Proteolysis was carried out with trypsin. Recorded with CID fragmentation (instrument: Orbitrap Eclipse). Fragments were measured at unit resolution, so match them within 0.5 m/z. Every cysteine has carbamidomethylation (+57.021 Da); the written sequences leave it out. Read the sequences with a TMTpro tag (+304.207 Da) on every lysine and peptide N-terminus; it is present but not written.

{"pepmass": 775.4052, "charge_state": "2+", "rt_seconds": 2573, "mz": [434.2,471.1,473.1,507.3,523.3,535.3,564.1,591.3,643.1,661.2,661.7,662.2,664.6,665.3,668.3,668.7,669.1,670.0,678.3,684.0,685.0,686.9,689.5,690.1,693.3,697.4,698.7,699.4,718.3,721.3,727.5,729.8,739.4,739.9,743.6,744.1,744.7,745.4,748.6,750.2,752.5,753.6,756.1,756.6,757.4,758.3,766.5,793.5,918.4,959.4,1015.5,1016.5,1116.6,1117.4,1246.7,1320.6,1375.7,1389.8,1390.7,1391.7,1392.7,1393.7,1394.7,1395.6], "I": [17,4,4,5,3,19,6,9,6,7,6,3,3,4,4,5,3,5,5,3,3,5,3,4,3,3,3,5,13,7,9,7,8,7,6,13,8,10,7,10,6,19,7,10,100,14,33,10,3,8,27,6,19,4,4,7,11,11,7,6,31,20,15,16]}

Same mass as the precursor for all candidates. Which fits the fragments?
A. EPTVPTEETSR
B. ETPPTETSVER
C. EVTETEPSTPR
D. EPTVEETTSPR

Choose B, ETPPTETSVER.

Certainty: very strong
What each peak is: 434.2 [b1], 507.3 [a2], 535.3 [b2], 591.3 [y5], 766.5 [prec-H2O++], 918.4 [y8], 959.4 [b6], 1015.5 [y9], 1016.5 [y9 isotope], 1116.6 [y10], 1117.4 [y10 isotope], 1246.7 [b9], 1375.7 [b10]